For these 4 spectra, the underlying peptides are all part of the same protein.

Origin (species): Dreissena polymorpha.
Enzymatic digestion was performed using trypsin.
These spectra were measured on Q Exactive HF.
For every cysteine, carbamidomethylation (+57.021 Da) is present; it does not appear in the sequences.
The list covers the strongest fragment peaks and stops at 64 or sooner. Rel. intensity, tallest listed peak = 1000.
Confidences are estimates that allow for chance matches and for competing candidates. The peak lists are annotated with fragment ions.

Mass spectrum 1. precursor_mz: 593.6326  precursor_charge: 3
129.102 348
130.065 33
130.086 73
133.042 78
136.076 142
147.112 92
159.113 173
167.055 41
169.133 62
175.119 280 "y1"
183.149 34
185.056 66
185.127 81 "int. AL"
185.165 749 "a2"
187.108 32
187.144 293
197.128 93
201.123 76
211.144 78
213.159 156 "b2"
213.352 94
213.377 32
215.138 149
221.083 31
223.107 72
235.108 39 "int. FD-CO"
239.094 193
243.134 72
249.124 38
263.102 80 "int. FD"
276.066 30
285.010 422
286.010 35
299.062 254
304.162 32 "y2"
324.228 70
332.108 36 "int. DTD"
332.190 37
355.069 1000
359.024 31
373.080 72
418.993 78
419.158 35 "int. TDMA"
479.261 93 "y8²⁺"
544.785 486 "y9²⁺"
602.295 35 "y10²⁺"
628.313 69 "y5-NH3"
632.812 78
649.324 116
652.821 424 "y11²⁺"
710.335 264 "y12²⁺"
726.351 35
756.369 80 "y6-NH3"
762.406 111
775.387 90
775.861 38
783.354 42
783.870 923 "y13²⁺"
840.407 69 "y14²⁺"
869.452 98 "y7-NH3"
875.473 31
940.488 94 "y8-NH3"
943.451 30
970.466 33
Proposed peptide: VIFDTDMALQANRER
How sure: 99%

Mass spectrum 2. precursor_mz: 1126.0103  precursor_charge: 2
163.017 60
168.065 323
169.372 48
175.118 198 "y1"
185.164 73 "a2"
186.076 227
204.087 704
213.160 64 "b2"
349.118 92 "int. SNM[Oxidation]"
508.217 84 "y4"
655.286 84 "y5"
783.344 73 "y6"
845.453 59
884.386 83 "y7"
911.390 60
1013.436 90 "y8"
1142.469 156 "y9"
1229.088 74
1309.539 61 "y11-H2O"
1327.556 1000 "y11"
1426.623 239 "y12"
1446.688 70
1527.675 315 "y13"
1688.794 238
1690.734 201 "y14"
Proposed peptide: VISNM[Oxidation]YTVGQEETQFSMDR
How sure: 90%

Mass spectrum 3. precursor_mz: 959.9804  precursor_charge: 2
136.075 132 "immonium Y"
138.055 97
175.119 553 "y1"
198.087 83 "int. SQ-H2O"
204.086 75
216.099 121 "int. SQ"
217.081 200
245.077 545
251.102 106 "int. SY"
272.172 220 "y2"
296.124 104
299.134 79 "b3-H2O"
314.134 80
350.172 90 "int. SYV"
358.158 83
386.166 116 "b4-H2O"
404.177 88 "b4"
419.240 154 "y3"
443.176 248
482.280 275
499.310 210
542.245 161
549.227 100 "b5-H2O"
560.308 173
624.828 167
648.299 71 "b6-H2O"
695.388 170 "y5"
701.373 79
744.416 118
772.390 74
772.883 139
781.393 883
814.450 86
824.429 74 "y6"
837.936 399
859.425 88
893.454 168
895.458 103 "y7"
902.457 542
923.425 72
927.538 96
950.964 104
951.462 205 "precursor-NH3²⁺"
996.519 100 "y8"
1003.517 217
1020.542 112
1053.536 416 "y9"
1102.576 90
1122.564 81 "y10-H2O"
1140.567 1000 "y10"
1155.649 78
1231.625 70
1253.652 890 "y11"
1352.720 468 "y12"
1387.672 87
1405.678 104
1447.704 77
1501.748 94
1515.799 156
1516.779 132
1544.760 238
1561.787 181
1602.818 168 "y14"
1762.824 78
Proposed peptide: TSQSYVISGTAEYLFPR
How sure: 99%

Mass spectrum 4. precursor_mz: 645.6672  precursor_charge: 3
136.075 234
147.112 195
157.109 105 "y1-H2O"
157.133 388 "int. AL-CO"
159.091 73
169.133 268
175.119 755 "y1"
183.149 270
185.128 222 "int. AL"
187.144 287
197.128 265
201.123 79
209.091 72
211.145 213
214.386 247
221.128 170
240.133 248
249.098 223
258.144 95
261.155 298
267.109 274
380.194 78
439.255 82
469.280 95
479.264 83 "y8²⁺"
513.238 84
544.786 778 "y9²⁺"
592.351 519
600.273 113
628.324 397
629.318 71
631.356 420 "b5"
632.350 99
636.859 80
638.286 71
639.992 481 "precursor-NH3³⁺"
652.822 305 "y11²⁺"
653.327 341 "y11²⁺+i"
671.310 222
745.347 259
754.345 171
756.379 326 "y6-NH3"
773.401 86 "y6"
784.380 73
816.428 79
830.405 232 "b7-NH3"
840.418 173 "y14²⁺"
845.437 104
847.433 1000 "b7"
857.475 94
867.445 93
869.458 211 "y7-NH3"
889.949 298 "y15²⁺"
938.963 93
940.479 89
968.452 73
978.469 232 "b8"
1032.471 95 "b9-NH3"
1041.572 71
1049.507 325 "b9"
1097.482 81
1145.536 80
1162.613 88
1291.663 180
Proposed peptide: RVIFDTDMALQANRER
How sure: 99%

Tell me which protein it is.
Uncharacterized protein (DPMN_001002, A0A9D4MJ36).

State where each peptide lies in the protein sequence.
TSQSYVISGTAEYLFPR (117-133), VISNMYTVGQEETQFSMDR (166-184), RVIFDTDMALQANRER (232-247), VIFDTDMALQANRER (233-247).

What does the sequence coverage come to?
They account for 52 of the protein's 319 residues (16%).